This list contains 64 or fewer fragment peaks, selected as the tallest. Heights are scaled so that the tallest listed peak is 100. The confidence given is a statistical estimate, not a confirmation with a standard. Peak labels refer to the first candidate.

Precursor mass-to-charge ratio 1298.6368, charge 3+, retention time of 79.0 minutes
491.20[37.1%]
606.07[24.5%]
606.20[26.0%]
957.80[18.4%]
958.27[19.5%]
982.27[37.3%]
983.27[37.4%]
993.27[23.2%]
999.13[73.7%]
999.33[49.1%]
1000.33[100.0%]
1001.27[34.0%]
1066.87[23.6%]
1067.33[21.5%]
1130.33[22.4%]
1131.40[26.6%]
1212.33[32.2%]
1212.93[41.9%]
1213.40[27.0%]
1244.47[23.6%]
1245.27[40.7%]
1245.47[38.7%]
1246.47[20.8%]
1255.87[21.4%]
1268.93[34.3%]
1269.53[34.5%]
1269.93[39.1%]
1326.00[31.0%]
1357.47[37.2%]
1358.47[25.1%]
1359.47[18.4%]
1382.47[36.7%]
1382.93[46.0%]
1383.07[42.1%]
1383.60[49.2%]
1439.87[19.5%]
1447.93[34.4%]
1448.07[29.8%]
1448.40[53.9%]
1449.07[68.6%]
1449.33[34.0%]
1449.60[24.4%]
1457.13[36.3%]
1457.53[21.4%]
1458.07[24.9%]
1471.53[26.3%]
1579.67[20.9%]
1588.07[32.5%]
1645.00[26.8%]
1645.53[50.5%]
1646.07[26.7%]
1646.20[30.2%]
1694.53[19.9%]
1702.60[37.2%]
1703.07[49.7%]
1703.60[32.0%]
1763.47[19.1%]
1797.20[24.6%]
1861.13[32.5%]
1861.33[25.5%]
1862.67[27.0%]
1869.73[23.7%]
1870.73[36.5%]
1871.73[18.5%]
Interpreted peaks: 999.33 y8; 1130.33 y9; 1244.47 y10; 1357.47 y11; 1457.13 y21 2+; 1588.07 y23 2+; 1645.00 y24 2+; 1702.60 y25 2+; 491.20 b2; 606.20 b3; 982.27 b6; 957.80 b11 2+; 993.27 b12 2+; 1066.87 b13 2+; 1212.93 b15 2+; 1269.53 b16 2+; 1326.00 b17 2+; 1382.93 b18 2+; 1448.40 b19 2+; 1358.47 y11 M+1
Proposed peptide: [TMTpro]-ADN[Deamidated]NFN[Deamidated]K[TMTpro]EQQNAFYEILNMPNLNEEQR (speculative, 30%); alternatively [TMTpro]-ADN[Deamidated]NFNK[TMTpro]EQQN[Deamidated]AFYEILNMPNLNEEQR (speculative, 10%); alternatively [TMTpro]-ADNN[Deamidated]FN[Deamidated]K[TMTpro]EQQNAFYEILNMPNLNEEQR (speculative, 5%); alternatively [TMTpro]-ADNNFN[Deamidated]K[TMTpro]EQQN[Deamidated]AFYEILNMPNLNEEQR (speculative, 5%); alternatively anything else (tentative, 50%)
Precursor neutral mass: 3892.889 Da

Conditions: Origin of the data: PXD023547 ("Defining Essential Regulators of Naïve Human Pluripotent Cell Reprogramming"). Sample organism: Homo sapiens. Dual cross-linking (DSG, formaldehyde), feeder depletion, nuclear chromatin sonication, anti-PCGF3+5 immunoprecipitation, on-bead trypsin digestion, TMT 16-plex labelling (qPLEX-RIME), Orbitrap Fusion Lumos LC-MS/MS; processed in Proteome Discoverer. Sample details: material: pluripotent stem cell chromatin; extract: anti-PCGF3+5 chromatin immunoprecipitation (RIME). Protein digestion was performed with trypsin. Mass spectrometer Orbitrap Fusion Lumos, fragmentation CID. Low-resolution MS/MS; allow 0.5 m/z on fragment masses.